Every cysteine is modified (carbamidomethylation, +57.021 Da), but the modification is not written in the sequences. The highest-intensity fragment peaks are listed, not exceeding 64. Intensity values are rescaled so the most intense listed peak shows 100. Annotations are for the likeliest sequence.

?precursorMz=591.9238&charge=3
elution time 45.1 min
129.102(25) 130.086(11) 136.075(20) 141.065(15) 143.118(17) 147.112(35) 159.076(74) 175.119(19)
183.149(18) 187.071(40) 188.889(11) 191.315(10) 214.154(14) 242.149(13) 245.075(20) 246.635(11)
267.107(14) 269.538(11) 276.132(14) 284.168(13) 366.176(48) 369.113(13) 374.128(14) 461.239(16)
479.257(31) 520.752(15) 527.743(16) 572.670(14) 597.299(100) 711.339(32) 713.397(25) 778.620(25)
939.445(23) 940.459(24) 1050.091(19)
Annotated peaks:
y1-H2O	129.102
y1-NH3	130.086
y1	147.112
a2	159.076
b2	187.071
int ED	245.075
int EH	267.107
int FQ	276.132
y2	284.168
y5	597.299
y6	711.339
y8	939.445
Top hit: DAEDEFQDLNPSEHK, probability 0.90
Modifications: none
Theoretical neutral mass: 1772.7489 Da
Share of listed intensity explained: 49%
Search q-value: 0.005
Taxon: Paramecium tetraurelia
Residues whose order the peaks leave open: D1-A2, E3-Q7, D8-L9, P11-E13

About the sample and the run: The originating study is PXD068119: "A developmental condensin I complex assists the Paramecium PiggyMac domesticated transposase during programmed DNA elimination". The material is from Paramecium tetraurelia. Proteolysis: trypsin. The instrument used was timsTOF Pro 2.